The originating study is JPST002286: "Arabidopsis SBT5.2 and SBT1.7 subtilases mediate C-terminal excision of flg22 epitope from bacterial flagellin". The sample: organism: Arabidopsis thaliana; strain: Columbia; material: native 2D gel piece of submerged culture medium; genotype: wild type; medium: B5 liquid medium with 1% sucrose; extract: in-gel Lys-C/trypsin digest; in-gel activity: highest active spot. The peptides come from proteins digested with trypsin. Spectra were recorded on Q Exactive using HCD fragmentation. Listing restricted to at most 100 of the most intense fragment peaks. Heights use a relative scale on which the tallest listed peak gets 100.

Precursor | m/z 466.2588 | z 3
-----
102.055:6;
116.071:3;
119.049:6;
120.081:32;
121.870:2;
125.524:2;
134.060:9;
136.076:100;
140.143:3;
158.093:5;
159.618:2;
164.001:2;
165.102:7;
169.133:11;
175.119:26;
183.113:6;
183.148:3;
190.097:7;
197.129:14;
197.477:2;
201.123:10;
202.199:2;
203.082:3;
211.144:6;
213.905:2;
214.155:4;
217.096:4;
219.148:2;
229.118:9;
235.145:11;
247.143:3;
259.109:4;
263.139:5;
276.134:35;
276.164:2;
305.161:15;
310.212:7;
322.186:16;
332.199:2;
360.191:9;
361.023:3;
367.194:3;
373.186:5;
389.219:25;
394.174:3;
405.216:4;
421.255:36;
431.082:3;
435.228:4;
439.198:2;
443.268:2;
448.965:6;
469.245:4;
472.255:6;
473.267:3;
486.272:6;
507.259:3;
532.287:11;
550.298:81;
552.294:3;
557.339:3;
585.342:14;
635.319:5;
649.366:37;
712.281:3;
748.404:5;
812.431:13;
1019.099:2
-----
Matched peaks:
imm. E 102.055
imm. F 120.081
imm. Y 136.076
y1-NH3 158.093
int. PV-CO 169.133
y1 175.119
int. LP-CO 183.148
int. PV 197.129
int. VE-CO 201.123
int. LP 211.144
int. VF-CO 219.148
int. VE 229.118
int. VY-CO 235.145
int. VF 247.143
b2-NH3 259.109
int. VY 263.139
b2 276.134
y2-NH3 305.161
int. LPV 310.212
y2 322.186
int. PVY 360.191
b3 389.219
y3 421.255
b4-NH3 469.245
b4 486.272
y4-H2O 532.287
y4 550.298
b5 585.342
y5 649.366
b6 748.404
y6 812.431
Call: FQLPVYVEVFR [0.99]
Mods: none; Formula: C69H101N15O16; Theoretical neutral mass: 1395.7551 Da; Error: -0.4 ppm; Explained intensity: 81%; Cleavages seen: 9 of 10; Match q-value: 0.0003